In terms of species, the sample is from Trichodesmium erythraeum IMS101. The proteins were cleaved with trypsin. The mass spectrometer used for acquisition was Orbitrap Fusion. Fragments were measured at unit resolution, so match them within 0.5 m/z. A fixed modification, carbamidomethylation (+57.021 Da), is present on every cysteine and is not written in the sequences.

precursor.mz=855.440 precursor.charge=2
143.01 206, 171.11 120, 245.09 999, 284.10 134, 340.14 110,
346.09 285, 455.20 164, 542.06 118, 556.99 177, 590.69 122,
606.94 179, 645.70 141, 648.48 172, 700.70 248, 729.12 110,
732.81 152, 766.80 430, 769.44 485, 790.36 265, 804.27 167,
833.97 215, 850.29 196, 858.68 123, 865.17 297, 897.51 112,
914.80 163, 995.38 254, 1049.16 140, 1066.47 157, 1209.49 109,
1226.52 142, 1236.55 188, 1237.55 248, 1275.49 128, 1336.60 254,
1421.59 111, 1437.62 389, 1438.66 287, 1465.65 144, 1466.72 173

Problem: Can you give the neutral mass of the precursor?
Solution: Multiplying (m/z − 1.00728) by 2 gives a neutral mass of 1708.865 Da.

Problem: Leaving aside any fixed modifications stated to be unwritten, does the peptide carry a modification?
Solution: None.

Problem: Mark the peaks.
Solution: 245.09 [y2]; 769.44 [b7]; 346.09 [y3]; 995.38 [b9]; 143.01 [a2]; 1236.55 [b11]; 1465.65 [b13]; 1226.52 [y10]; 284.10 [b3]; 171.11 [b2]; 1209.49 [y10-NH3]

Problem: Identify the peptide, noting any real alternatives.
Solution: {"AVLAEERPELQQTPE": "very strong"}

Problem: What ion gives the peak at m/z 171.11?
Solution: m/z 171.11 is identified as b2, representing the first 2 residues (AV), charge 1+.

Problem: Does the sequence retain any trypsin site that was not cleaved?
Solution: None.